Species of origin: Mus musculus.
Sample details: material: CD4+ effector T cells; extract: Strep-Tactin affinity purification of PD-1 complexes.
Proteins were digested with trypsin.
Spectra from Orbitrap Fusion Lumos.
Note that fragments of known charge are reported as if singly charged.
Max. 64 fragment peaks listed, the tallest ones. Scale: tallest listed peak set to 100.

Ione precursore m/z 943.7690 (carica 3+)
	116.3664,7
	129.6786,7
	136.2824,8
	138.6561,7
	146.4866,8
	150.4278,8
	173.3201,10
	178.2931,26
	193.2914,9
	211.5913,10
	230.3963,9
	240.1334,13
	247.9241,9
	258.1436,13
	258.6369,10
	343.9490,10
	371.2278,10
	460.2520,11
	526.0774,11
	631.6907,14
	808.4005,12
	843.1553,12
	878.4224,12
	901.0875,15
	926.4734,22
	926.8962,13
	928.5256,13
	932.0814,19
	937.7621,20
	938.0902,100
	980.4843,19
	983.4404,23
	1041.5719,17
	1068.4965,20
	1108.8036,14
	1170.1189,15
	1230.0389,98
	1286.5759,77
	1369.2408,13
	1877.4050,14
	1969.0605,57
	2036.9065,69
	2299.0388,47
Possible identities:
- EKLC[Carbamidomethyl]YVALDFEQEMATAASSSSLEK and a sodium ion in place of a proton (+21.982 Da), position not fixed by the fragments (prob. 0.40)
Fragment assignments:
	116.3664,7 (unknown)
	129.6786,7 (unknown)
	136.2824,8 (unknown)
	138.6561,7 (unknown)
	146.4866,8 (unknown)
	150.4278,8 (unknown)
	173.3201,10 (unknown)
	178.2931,26 (unknown)
	193.2914,9 (unknown)
	211.5913,10 (unknown)
	230.3963,9 (unknown)
	240.1334,13 (b2-18)
	247.9241,9 (unknown)
	258.1436,13 (b2)
	258.6369,10 (unknown)
	343.9490,10 (unknown)
	371.2278,10 (b3)
	460.2520,11 (unknown)
	526.0774,11 (unknown)
	631.6907,14 (unknown)
	808.4005,12 (y8)
	843.1553,12 (unknown)
	878.4224,12 (unknown)
	901.0875,15 (unknown)
	926.4734,22 (unknown)
	926.8962,13 (y17^2+)
	928.5256,13 (unknown)
	932.0814,19 (unknown)
	937.7621,20 (p-18^3+)
	938.0902,100 (p-17^3+)
	980.4843,19 (y10)
	983.4404,23 (y18^2+)
	1041.5719,17 (unknown)
	1068.4965,20 (y20^2+)
	1108.8036,14 (unknown)
	1170.1189,15 (unknown)
	1230.0389,98 (y22^2+)
	1286.5759,77 (y23^2+)
	1369.2408,13 (unknown)
	1877.4050,14 (unknown)
	1969.0605,57 (unknown)
	2036.9065,69 (y19)
	2299.0388,47 (y21)